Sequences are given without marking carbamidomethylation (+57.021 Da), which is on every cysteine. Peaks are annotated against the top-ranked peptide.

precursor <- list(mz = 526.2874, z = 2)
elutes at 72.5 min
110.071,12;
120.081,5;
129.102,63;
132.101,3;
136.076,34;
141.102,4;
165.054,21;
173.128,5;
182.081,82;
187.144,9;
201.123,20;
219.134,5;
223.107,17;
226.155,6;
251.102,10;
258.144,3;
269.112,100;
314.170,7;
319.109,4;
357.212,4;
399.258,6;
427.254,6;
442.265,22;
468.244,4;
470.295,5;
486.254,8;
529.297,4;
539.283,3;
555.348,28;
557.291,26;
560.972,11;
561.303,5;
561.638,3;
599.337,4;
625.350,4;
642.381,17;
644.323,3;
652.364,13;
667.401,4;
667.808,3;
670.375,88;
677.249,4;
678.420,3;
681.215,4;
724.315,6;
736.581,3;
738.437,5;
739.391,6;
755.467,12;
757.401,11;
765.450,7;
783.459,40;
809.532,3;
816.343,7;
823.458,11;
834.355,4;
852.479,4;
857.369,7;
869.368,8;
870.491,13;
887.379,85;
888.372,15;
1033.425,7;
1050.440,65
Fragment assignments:
- y1, 182.081
- y2, 269.112
- y7, 823.458
- b3, 357.212
- b4, 486.254
- b5, 557.291
- b6, 670.375
- b7, 783.459
- b8, 870.491
- y2-H2O, 251.102
- b4-H2O, 468.244
- b5-H2O, 539.283
- b6-H2O, 652.364
- b7-H2O, 765.450
- b8-H2O, 852.479
- a2, 201.123
- a5, 529.297
- a6, 642.381
- a7, 755.467
- int. KE, 258.144
- int. EAL, 314.170
- int. EALI, 427.254
- int. LKEA, 442.265
- Y immonium, 136.076
Potential peptides:
#1 DLKEALISY: 0.99
Mods: none | Molecular formula: C48H78N10O16 | Monoisotopic mass: 1050.5597 Da | Intensity explained: 53% | From protein: Sorting nexin-4 (SNX4, O95219) | Protein positions: 417-425 | Observed mass: 1050.560 Da

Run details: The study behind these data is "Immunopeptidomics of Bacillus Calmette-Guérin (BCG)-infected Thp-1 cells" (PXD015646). Sample details: organism: Homo sapiens infected with Mycobacterium bovis BCG; strain: THP-1; material: macrophage-like cells (PMA-differentiated); treatment: infection with BCG-GFP; extract: HLA class I-bound peptides (W6/32 immunoprecipitation); fraction: pooled even HPLC fractions. Peptides analyzed as is, no protease digest. Note that the instrument was Orbitrap Fusion Lumos.